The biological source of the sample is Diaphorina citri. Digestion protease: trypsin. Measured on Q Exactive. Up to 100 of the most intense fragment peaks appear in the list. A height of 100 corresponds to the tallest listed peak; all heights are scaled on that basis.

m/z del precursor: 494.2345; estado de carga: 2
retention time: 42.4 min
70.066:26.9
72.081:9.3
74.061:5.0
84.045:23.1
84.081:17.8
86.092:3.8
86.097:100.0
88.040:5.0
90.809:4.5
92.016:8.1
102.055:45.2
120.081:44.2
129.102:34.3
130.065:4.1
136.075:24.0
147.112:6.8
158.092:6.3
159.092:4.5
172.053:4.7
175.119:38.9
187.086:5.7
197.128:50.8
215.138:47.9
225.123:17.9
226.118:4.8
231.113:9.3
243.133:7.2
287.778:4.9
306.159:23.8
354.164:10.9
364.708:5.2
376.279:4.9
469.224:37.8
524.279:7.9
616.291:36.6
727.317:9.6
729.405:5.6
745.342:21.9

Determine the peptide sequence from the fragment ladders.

The precursor, m/z 494.2345 with charge state 2+, has neutral mass 986.454 Da.

Here is the y series, read from the C-terminus and starting from water plus a proton (19.018):
y1 175.119: +156.101 = R
y2 306.159: +131.040 = M
y3 469.224: +163.065 = Y
y4 616.291: +147.067 = F
y5 745.342: +129.051 = E
MH+ minus the last y ion: 242.12 = possibly E + L/I, or K + N, or N + Q

Combined: [242.12]EFYMR. These steps give only the mass of each gap.

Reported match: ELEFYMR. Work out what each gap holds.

The gap of 242.12 is EL, calculated 242.127.
The whole peptide comes to 986.453 Da, against 986.454 measured.

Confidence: 99%
Ion assignments: 175.119 y1 | 306.159 y2 | 469.224 y3 | 616.291 y4 | 745.342 y5 | 243.133 b2 | 158.092 y1-NH3 | 727.317 y5-H2O | 225.123 b2-H2O | 354.164 b3-H2O | 102.055 a1 | 215.138 a2 | 84.045 immonium E-H2O | 86.097 immonium L/I | 120.081 immonium F | 136.075 immonium Y